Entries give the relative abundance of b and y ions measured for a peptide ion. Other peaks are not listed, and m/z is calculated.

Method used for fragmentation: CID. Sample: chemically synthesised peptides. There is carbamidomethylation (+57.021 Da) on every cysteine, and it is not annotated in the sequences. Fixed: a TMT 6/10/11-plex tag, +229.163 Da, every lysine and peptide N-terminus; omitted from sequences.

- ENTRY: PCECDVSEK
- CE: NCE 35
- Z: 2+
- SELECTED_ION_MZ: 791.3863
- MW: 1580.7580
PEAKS
1) 346.213; 0.030 (y4++)
2) 376.276; 0.300 (y1)
3) 483.742; 0.020 (y6++)
4) 487.254; 0.100 (b2)
5) 505.318; 0.100 (y2)
6) 548.263; 0.020 (y7++)
7) 592.350; 0.270 (y3)
8) 616.296; 0.190 (b3)
9) 628.278; 0.060 (y8++)
10) 691.419; 0.810 (y4)
11) 776.327; 0.220 (b4)
12) 806.446; 0.070 (y5)
13) 891.354; 1.000 (b5)
14) 966.476; 0.160 (y6)
15) 990.422; 0.140 (b6)
16) 1077.454; 0.150 (b7)
17) 1095.519; 0.070 (y7)
18) 1206.497; 0.170 (b8)
19) 1255.550; 0.040 (y8)
$$$$

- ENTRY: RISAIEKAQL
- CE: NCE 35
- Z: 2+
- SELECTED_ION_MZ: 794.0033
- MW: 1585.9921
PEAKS
1) 386.271; 0.090 (b1)
2) 499.355; 0.020 (b2)
3) 586.387; 0.030 (b3)
4) 601.371; 0.010 (y9++)
5) 628.908; 0.200 (b7++)
6) 657.424; 0.040 (b4)
7) 664.427; 0.240 (b8++)
8) 688.456; 0.270 (y4)
9) 728.456; 1.000 (b9++)
10) 770.509; 0.130 (b5)
11) 817.498; 0.070 (y5)
12) 899.551; 0.240 (b6)
13) 930.582; 0.040 (y6)
14) 1001.619; 0.040 (y7)
15) 1088.651; 0.100 (y8)
16) 1201.735; 0.170 (y9)
17) 1256.809; 0.010 (b7)
18) 1327.846; 0.010 (b8)
$$$$

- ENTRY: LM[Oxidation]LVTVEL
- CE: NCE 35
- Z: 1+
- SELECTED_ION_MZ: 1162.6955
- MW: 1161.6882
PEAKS
1) 343.254; 0.020 (b1)
2) 490.290; 0.090 (b2)
3) 603.374; 0.170 (b3)
4) 702.442; 0.460 (b4)
5) 803.490; 0.410 (b5)
6) 820.448; 0.280 (y7)
7) 902.558; 0.780 (b6)
8) 1031.601; 1.000 (b7)
$$$$

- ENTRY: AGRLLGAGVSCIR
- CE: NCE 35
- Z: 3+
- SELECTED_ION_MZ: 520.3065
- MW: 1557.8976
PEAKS
1) 175.119; 0.152 (y1)
2) 257.669; 0.203 (b3++)
3) 288.203; 0.038 (y2)
4) 301.207; 0.038 (b1)
5) 314.211; 0.038 (b4++)
6) 317.671; 0.025 (y5++)
7) 346.181; 0.013 (y6++)
8) 358.229; 0.051 (b2)
9) 370.753; 0.089 (b5++)
10) 381.700; 0.013 (y7++)
11) 399.263; 0.101 (b6++)
12) 434.782; 0.076 (b7++)
13) 448.234; 0.076 (y3)
14) 463.293; 0.266 (b8++)
15) 466.753; 0.038 (y9++)
16) 512.827; 0.203 (b9++)
17) 523.295; 0.013 (y10++)
18) 535.266; 0.342 (y4)
19) 556.343; 0.304 (b10++)
20) 601.345; 0.025 (y11++)
21) 627.414; 0.279 (b4)
22) 629.856; 0.089 (y12++)
23) 634.334; 0.101 (y5)
24) 636.358; 1.000 (b11++)
25) 691.356; 0.354 (y6)
26) 692.900; 0.418 (b12++)
27) 762.393; 0.127 (y7)
28) 819.414; 0.291 (y8)
29) 925.578; 0.013 (b8)
30) 932.498; 0.063 (y9)
31) 1024.646; 0.013 (b9)
32) 1045.582; 0.051 (y10)
33) 1111.678; 0.013 (b10)
$$$$